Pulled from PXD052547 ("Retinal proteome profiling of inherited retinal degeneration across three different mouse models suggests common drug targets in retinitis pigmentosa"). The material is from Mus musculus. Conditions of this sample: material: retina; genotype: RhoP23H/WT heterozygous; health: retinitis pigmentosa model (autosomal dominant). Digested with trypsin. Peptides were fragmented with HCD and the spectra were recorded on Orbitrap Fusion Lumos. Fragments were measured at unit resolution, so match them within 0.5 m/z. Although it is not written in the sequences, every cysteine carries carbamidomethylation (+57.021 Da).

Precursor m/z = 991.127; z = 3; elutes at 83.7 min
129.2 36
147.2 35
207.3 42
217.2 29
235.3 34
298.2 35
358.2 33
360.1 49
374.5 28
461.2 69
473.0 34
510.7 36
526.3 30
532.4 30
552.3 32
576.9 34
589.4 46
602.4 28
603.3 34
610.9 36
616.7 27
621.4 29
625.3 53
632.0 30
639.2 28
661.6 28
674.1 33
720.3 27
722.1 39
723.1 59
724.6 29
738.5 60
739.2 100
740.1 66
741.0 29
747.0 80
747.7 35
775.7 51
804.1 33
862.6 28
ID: SFVQNYPVVSIEDPFDQDDWGAWQK picked at isotope +1
Conf.: leaning, 70%
Other contenders: SFVQN[+0.9840]YPVVSIEDPFDQDDWGAWQK (doubtful, 10%); SFVQ[+0.9840]NYPVVSIEDPFDQDDWGAWQK (doubtful, 5%)
Taxon: Mus musculus
Measured neutral mass: 2970.359 Da (M+1 peak)
Marked peaks under the best match: 129.2 [y1-H2O], 147.2 [y1], 207.3 [a2], 217.2 [b2-H2O], 235.3 [b2], 461.2 [y3], 532.4 [y4], 589.4 [y5], 747.0 [y12 2+], 775.7 [y6]